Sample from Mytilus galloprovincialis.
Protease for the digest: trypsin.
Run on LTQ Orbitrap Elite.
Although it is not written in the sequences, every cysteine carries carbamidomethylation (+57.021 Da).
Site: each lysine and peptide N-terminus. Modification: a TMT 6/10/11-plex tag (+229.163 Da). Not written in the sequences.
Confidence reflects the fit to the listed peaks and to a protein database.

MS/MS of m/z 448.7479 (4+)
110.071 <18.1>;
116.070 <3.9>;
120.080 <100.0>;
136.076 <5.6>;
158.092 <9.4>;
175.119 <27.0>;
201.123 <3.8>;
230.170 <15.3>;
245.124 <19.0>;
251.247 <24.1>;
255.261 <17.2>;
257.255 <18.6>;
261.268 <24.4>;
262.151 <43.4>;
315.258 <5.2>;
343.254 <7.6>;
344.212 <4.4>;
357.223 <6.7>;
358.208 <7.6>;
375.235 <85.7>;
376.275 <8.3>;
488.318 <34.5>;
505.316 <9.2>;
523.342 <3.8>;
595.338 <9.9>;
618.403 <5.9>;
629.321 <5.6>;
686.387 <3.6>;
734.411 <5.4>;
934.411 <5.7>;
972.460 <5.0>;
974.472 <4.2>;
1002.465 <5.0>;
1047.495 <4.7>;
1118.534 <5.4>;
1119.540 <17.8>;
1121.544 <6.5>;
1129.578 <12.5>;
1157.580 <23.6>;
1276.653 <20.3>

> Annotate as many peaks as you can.
175.119	y1 +R
262.151	y2 +S
375.235	y3 +L
488.318	y4 +L
343.254	b1 +L
595.338	b3 +HD
1157.580	b8
158.092	y1-17
245.124	y2-17
357.223	y3-18
358.208	y3-17
734.411	b4-17
315.258	a1
201.123	internal LS
110.071	imm. H
120.080	imm. F
136.076	imm. Y
230.170	tag ion

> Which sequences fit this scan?
LHDRYEGGFLLSR (0.99)

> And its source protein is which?
Aminopeptidase (MGAL_10B019629, A0A8B6D196), residues 863 to 875.

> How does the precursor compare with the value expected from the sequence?
Theoretical m/z 448.7480; mass error -0.3 ppm.